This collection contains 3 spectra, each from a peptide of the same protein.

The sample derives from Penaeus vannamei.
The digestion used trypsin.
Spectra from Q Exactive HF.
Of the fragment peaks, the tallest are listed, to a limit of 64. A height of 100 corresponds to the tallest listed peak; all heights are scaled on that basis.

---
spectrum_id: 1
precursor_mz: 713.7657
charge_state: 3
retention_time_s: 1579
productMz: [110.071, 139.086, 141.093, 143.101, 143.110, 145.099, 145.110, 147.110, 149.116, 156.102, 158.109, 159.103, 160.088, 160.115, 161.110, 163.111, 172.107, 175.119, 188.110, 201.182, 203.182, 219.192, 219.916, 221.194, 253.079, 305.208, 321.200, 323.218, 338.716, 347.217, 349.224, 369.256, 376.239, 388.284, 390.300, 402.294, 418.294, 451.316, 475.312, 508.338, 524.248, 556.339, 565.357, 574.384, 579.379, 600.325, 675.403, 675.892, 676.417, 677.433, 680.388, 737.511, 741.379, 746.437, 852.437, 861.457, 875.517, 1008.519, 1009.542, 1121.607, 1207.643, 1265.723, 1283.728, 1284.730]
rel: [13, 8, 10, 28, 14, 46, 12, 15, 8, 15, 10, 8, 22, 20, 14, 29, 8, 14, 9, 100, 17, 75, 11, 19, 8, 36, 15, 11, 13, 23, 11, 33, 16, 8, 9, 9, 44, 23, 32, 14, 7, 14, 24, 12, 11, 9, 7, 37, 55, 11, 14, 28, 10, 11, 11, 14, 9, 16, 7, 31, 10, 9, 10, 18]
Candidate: [iTRAQ8plex]-K[iTRAQ8plex]PVGTGSDLPAGK[iTRAQ8plex]
Conf.: confident
Peak assignments:
338.72 y4^2
369.26 b1^2
451.32 y1
508.34 y2
579.38 y3
675.89 b8^2
676.42 y4
737.51 b1

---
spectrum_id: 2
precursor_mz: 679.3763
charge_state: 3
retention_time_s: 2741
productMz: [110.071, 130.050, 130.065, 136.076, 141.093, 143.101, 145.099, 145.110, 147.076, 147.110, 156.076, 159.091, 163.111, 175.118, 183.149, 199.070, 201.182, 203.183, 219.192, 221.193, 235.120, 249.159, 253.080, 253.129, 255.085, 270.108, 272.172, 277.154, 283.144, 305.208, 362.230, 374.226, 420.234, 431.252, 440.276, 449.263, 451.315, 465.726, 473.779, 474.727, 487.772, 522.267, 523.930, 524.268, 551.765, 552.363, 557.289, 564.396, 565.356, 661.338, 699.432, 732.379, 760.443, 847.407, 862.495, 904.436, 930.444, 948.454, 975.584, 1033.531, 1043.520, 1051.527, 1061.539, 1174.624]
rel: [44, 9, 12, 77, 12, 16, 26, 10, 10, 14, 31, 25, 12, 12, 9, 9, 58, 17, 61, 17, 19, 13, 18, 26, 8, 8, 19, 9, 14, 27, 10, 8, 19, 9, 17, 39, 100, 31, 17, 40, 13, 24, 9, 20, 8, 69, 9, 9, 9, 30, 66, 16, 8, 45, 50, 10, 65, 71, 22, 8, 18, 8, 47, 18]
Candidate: [iTRAQ8plex]-GSPDADTIIYFTK[iTRAQ8plex]
Conf.: confident
Peak assignments:
136.08 immonium Y
249.16 internal-IY-28
277.15 internal-IY
362.23 b1
431.25 b2-18
449.26 b2
451.32 y1
552.36 y2
661.34 b4
699.43 y3
732.38 b5
847.41 b6
862.50 y4
930.44 b7-18
948.45 b7
975.58 y5
1043.52 b8-18
1061.54 b8
1174.62 b9

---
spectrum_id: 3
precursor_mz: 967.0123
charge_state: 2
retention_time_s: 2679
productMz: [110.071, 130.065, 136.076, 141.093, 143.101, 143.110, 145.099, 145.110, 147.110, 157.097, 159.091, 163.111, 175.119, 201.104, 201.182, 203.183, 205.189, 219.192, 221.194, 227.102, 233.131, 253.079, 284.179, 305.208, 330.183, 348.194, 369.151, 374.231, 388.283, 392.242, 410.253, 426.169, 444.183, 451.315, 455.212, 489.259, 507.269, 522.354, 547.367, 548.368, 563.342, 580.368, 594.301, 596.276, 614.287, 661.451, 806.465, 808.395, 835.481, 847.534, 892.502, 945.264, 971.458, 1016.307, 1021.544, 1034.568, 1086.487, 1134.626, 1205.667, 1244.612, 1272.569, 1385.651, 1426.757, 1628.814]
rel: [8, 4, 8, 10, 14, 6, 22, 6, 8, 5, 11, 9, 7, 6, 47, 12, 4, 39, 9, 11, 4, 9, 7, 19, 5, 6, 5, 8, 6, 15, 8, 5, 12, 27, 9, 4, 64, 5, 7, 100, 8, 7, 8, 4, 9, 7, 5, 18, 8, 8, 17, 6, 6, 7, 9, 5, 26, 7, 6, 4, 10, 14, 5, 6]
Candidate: [iTRAQ8plex]-SN[Deamidated]SVDYDWLPK[iTRAQ8plex]
Conf.: confident
Peak assignments:
136.08 immonium Y
159.09 immonium W
392.24 b1
451.32 y1
489.26 b2-18
507.27 b2
548.37 y2
594.30 b3
661.45 y3
808.40 b5
847.53 y4
971.46 b6
1086.49 b7
1272.57 b8
1385.65 b9
1426.76 y9

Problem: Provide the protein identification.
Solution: Translocon-associated protein subunit alpha (C7M84_024914, A0A423TZN8).

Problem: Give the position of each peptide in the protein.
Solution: GSPDADTIIYFTK (5-17), KPVGTGSDLPAGK (17-29), SNSVDYDWLPK (180-190).

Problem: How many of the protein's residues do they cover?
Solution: The peptides cover 36 of the 216 residues, i.e. 17%.